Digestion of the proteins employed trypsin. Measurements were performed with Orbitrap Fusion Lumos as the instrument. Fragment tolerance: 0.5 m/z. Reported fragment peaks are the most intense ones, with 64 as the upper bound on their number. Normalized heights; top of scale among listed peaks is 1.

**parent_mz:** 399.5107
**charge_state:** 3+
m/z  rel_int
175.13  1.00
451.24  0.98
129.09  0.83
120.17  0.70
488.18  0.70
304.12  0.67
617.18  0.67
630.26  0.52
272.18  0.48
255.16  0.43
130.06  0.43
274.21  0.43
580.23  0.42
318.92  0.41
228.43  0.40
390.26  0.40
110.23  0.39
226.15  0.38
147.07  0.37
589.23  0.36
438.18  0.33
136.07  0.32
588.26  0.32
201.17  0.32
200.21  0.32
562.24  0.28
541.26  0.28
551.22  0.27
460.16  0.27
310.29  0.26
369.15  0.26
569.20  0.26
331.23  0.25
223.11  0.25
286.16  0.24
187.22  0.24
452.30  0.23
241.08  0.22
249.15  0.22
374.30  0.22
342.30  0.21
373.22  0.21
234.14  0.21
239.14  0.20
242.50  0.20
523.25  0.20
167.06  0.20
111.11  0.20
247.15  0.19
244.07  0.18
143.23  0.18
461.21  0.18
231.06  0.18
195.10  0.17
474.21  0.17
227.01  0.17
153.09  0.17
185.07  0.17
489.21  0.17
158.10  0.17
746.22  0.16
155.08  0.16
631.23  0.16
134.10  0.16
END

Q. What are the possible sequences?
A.
#1 DRSEEEFER	firm, 99%

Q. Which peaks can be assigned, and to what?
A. 175.13 = y(1) +R | 304.12 = y(2) +E | 451.24 = y(3) +F | 580.23 = y(4) +E | 541.26 = y(8)^2 | 272.18 = b(2) +DR | 488.18 = b(4) +SE | 617.18 = b(5) +E | 746.22 = b(6) +E | 158.10 = y(1)-NH3 | 286.16 = y(2)-H2O | 244.07 = a(2) | 331.23 = a(3) | 120.17 = F immonium | 452.30 = y(3)+i | 489.21 = b(4)+i

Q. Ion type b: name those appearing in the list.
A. b2, b4, b5 and b6.

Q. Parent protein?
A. Nuclear factor related to kappa-B-binding protein (NFRKB, Q6P4R8), residues 653 to 661.

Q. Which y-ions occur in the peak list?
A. y1, y2, y3, y4 and y8.

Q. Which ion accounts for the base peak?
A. The annotation at m/z 175.13 is y(1), which stands for the last residue (R), charge 1+.